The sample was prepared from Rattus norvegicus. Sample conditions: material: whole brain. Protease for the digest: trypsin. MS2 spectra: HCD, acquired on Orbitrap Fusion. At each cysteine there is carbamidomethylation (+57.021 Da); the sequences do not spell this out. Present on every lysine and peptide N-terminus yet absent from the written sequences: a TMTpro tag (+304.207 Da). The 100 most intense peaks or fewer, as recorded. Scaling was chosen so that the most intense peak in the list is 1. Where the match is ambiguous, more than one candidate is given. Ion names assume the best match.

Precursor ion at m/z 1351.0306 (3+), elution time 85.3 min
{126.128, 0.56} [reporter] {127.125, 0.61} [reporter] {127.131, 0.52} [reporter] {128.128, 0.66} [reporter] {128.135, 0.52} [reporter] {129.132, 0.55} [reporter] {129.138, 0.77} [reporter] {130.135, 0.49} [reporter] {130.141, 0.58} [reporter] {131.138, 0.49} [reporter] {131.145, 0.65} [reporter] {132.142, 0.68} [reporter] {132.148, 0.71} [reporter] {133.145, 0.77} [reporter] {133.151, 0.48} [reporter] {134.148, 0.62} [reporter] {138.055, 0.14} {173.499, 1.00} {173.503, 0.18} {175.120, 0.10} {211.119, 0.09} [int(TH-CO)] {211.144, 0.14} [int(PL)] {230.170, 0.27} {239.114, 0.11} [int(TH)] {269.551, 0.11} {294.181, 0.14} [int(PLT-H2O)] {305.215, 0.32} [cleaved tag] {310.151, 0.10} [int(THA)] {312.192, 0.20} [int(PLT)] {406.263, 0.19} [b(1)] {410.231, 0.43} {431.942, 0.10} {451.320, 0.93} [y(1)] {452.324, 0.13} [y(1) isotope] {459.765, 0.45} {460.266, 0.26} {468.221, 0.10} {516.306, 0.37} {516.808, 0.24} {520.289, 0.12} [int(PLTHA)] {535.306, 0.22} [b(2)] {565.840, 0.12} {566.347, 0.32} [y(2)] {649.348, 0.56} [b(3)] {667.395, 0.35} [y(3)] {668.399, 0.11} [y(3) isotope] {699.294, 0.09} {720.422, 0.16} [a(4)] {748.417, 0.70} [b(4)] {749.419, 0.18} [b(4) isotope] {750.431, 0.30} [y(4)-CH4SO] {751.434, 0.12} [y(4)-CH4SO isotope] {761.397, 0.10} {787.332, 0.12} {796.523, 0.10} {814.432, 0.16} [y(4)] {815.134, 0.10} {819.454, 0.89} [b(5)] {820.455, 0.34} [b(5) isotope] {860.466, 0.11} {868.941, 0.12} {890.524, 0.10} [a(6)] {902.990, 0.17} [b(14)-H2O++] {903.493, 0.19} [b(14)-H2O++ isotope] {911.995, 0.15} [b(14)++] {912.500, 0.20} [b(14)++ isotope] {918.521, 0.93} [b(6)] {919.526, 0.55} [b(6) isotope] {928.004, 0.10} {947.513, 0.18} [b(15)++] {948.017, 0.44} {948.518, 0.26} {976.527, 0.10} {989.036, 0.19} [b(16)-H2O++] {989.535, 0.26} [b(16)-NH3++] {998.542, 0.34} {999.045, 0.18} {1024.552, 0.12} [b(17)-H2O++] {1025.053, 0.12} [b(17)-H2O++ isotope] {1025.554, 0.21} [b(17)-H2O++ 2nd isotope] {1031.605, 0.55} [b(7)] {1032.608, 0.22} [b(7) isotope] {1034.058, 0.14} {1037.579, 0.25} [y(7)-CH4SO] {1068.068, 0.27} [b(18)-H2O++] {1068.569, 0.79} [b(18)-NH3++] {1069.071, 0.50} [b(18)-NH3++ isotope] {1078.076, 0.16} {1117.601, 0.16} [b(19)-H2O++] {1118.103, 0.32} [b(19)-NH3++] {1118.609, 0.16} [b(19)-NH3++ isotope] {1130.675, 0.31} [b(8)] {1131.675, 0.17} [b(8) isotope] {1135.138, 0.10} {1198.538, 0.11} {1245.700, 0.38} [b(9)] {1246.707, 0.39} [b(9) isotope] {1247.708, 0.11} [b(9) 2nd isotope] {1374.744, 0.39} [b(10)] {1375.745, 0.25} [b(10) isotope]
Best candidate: TENVAVLVDEPLTHATASVPSVDNADSSLM(+15.99)TDK, 0.99
Mods: oxidation on M30 | Formula: C160[13C]14H286N40[15N]4O63S | Protein: Kinectin 1 (Ktn1, A0A8I6A4W2) | Taxon: Rattus norvegicus